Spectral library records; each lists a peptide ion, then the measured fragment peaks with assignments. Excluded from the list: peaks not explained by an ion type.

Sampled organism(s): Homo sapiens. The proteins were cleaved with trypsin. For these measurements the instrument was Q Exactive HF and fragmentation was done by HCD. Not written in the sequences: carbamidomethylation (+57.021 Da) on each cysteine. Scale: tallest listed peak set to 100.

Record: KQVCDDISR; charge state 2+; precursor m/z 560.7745
864.386, 100 y7; 175.119, 80 y1; 375.234, 66 y3; 765.316, 55 y6
992.446, 44 y8; 490.261, 37 y4; 240.134, 24 b2-NH3; 975.422, 24 y8-NH3
391.092, 22 int(CDD); 239.150, 20 b2-H2O; 245.124, 17 y2-NH3; 605.286, 17 y5
487.722, 15 y8-H2O²⁺; 974.434, 13 y8-H2O; 490.159, 13 int(VCDD); 133.043, 12 imm. C(cam)
158.092, 12 y1-NH3; 257.161, 11 b2; 356.228, 11 b3; 383.161, 9 y6²⁺
338.217, 9 b3-H2O; 276.064, 8 int(CD)
Probability correct: 0.99

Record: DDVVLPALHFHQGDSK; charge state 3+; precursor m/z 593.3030
129.102, 100 y1-H2O; 120.080, 97 imm. F; 231.061, 81 b2; 330.129, 66 b3
234.144, 64 y2; 147.112, 51 y1; 203.066, 46 a2; 130.086, 37 y1-NH3
671.311, 36 y6; 282.181, 31 int(LPA); 955.437, 28 y8; 478.222, 26 y8²⁺
818.379, 26 y7; 618.809, 22 y11²⁺; 1236.608, 21 y11; 517.224, 21 y5-NH3
534.251, 20 y5; 302.135, 19 a3; 1068.521, 16 y9; 406.192, 15 y4
516.244, 14 y5-H2O; 419.240, 12 int(PALH); 703.369, 12 int(PALHFH); 610.296, 12 y11-NH3²⁺
413.193, 11 int(FHQ)
Probability correct: 0.99

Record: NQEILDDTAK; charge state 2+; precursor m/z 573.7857
662.334, 100 y6; 226.082, 76 b2-NH3; 549.250, 73 y5; 147.112, 71 y1
775.416, 64 y7; 243.108, 59 b2; 218.149, 55 y2; 319.197, 52 y3
129.102, 51 y1-H2O; 434.223, 49 y4; 904.457, 43 y8; 372.151, 24 b3
332.108, 22 int(DDT); 355.124, 21 b3-NH3; 130.086, 20 y1-NH3; 344.145, 20 int(LDD)
314.098, 15 int(DDT-H2O); 200.139, 14 y2-H2O; 243.133, 14 int(EI); 215.139, 13 int(EI-CO)
445.192, 12 int(LDDT); 886.446, 12 y8-H2O; 531.240, 10 y5-H2O; 217.081, 10 int(DT)
215.113, 9 a2; 403.144, 9 int(DDTA); 229.118, 8 int(LD)
Probability correct: 0.99